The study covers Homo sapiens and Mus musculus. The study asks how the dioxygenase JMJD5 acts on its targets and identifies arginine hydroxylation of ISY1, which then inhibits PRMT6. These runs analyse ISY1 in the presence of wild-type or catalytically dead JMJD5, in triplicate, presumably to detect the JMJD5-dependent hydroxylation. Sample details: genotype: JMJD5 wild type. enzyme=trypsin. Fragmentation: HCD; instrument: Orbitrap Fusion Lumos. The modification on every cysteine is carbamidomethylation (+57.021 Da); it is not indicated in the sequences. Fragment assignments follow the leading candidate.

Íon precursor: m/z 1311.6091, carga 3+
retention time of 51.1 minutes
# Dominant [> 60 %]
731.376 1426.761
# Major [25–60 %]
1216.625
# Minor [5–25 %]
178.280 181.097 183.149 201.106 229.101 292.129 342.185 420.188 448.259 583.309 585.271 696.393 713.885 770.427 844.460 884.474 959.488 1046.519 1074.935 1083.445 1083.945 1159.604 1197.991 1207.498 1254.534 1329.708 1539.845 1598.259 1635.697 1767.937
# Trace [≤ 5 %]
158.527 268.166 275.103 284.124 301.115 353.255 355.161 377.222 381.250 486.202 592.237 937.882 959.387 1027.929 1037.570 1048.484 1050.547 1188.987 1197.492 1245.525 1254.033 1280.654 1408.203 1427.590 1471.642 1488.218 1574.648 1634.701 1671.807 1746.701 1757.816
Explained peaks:
- y3 +MVK, 377.222
- y4 +A, 448.259
- y7 +PGE, 731.376
- y8 +I, 844.460
- y9 +D, 959.488
- y10 +S, 1046.519
- y11 +L, 1159.604
- y12 +G, 1216.625
- y13 +I, 1329.708
- y14 +P, 1426.761
- y14^2, 713.885
- y15 +L, 1539.845
- y15^2, 770.427
- y17 +PM, 1767.937
- y17^2, 884.474
- b2 +YQ, 292.129
- b3 +Q, 420.188
- b5 +GD, 592.237
- b8 +FGY, 959.387
- b12, 1471.642
- b13 +Y, 1634.701
- b17^2, 1083.445
- b19^2 +PM, 1197.492
- b20^2 +L, 1254.033
- b2-NH3, 275.103
- b17-NH3^2, 1074.935
- b19-NH3^2, 1188.987
- b20-NH3^2, 1245.525
- PM-CO internal, 201.106
- PM internal, 229.101
- PIG internal, 268.166
- PGE internal, 284.124
- QGD internal, 301.115
- PML internal, 342.185
- PGEA internal, 355.161
- LPIG internal, 381.250
- PGEAM internal, 486.202
- PIGLSD internal, 583.309
- PGEAMV internal, 585.271
- b17^2 isotope, 1083.945
- b19^2 isotope, 1197.991
- b20^2 isotope, 1254.534
- b13 isotope, 1635.697
Proposed peptide: YQQGDFGYCPRVYCENQPMLPIGLSDIPGEAMVK
Posterior probability: 0.99
Elemental formula: C173H262N44O53S4
Mass error: +0.3 ppm
Explained intensity: 84%
Backbone bonds with an ion: 18 of 33
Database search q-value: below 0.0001
Order not fixed by the main ion series: Y1-Q2, G4-D5, F6-Y8, C9-V12, C14-Q17, P18-M19, P28-E30, M32-K34